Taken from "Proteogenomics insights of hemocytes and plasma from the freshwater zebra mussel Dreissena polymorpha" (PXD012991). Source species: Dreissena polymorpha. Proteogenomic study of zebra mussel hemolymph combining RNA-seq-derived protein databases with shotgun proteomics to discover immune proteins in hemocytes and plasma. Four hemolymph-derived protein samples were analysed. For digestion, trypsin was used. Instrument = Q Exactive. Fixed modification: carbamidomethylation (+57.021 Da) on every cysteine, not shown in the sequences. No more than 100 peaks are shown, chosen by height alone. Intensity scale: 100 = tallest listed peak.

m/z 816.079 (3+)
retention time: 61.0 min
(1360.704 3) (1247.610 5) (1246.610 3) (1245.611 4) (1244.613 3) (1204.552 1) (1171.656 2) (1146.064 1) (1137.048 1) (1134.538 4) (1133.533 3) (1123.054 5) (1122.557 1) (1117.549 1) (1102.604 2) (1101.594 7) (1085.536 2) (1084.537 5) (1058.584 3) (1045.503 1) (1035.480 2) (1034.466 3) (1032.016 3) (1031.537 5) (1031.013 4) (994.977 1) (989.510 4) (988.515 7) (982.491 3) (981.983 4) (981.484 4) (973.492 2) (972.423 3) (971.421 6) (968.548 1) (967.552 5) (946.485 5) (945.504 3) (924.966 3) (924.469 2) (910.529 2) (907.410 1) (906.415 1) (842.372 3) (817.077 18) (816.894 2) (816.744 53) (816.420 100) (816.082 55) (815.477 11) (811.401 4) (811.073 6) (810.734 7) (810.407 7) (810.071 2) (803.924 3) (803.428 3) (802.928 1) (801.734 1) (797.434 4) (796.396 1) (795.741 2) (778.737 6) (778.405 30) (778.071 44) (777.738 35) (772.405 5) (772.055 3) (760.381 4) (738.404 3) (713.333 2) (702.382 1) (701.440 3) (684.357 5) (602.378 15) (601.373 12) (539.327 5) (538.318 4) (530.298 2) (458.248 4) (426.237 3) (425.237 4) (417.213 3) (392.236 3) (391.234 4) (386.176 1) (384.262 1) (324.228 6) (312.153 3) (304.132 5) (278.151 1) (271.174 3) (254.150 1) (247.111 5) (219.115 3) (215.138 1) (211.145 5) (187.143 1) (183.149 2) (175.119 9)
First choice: DNRVNNEELTNYGLISRPWR 0.99
Modified residues: none; Formula: C105H164N34O34; Calculated mass: 2445.2149 Da; Matched intensity: 33%; Protein: Ferric-chelate reductase 1 (DPMN_083822, A0A9D3Y9H5); Species: Dreissena polymorpha; Order not fixed by the main ion series: N2-R3, L9-R17, P18-W19
Peak assignments: y1 = 175.119, b3 = 386.176, y3 = 458.248, y5-NH3 = 684.357, b6 = 713.333, y12^2 = 738.404, y19^3 = 777.738, y19^3+i = 778.071, y19^3+2i = 778.405, y19^3+3i = 778.737, y6-NH3 = 797.434, y13^2 = 802.928, y13^2+i = 803.428, y13^2+2i = 803.924, precursor-H2O^3 = 810.071, precursor-NH3^3 = 810.407, precursor-NH3^3+i = 810.734, precursor-NH3^3+2i = 811.073, precursor-NH3^3+3i = 811.401, b7 = 842.372, y7-NH3 = 910.529, y15^2 = 924.469, y15^2+i = 924.966, y8-NH3 = 967.552, y8-NH3+i = 968.548, b8 = 971.421, b8+i = 972.423, y16^2 = 981.484, y16^2+i = 981.983, y16^2+2i = 982.491, b17^2 = 994.977, y17^2 = 1031.013